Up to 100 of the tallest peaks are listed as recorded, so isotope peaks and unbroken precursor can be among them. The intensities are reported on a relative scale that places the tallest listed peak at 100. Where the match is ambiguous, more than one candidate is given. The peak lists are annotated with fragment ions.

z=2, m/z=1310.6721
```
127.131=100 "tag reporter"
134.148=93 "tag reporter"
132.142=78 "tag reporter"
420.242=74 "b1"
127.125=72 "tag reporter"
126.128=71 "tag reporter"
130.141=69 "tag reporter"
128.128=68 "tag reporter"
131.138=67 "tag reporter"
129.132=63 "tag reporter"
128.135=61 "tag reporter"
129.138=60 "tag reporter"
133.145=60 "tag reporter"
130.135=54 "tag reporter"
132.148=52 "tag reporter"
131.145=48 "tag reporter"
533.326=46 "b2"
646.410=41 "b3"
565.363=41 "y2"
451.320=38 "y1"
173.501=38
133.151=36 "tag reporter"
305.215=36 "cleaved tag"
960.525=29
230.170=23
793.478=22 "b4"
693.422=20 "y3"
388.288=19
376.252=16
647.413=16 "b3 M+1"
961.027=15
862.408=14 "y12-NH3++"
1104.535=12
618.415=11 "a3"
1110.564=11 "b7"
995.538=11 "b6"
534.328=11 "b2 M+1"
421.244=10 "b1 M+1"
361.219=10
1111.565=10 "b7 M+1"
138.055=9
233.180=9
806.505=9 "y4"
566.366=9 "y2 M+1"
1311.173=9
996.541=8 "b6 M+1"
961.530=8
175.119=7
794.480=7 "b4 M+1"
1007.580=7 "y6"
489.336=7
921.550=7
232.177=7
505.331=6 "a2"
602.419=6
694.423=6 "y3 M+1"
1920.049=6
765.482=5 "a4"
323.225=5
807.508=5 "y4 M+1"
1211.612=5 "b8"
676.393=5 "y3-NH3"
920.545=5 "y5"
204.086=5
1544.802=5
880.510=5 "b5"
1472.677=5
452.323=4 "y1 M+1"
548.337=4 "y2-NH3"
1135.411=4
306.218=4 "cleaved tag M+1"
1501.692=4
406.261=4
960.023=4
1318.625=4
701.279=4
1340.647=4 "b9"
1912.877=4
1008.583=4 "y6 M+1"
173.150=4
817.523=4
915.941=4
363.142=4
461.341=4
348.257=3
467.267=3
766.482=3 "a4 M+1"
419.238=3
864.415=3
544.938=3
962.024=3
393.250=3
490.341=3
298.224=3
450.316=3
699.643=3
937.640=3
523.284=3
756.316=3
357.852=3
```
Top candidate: (tmtpro)-DLLFSDDTEC(cam)LSNLQNK(tmtpro) (confidence 0.99)
Mods: a TMTpro tag on the N-terminus, carbamidomethylation on C10 and a TMTpro tag on K17
Chemical formula: C100[13C]14H184N24[15N]4O39S
Matched intensity: 82%
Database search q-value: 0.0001

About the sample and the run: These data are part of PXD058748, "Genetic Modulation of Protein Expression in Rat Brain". The material is from Rattus norvegicus. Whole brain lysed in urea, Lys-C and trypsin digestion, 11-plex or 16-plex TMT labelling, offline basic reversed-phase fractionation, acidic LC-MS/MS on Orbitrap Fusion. Sample conditions: material: whole brain. Protease used: trypsin. Precursors were fragmented using HCD; instrument: Orbitrap Fusion.